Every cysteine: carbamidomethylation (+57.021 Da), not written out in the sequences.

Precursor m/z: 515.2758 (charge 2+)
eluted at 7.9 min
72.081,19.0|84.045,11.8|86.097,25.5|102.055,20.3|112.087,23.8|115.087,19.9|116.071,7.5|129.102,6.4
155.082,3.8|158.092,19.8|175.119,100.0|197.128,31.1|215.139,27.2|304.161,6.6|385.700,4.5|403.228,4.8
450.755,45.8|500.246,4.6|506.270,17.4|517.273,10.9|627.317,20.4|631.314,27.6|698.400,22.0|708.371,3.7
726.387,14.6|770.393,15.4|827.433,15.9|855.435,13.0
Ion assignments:
m/z 175.119: y1 +R
m/z 304.161: y2 +E
m/z 403.228: y3 +V
m/z 517.273: y4 +N
m/z 631.314: y5 +N
m/z 450.755: y7++ +LR
m/z 627.317: b5
m/z 726.387: b6 +V
m/z 855.435: b7 +E
m/z 158.092: y1-NH3
m/z 500.246: y4-NH3
m/z 770.393: y6-NH3
m/z 385.700: y6-NH3++
m/z 708.371: b6-H2O
m/z 102.055: a1
m/z 215.139: a2
m/z 827.433: a7
m/z 506.270: p-H2O++
m/z 72.081: imm. V
m/z 84.045: imm. E-H2O
m/z 86.097: imm. L/I
m/z 112.087: imm. R-NH3
Potential peptides:
  ELRNNVER - 99%
Mods: none
Monoisotopic mass: 1028.5363 Da
Explained intensity: 83%
Neutral mass: 1028.537 Da
Order not fixed by the main ion series: L2-R3

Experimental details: The biological source of the sample is Hyphomicrobium sp. MC8b. The sample: strain: MC8b; material: cells; medium: mineral minimal medium; time: exponential phase; genome: PRJEB40967. For digestion, trypsin was used. The experiment used Q Exactive HF as its mass spectrometer.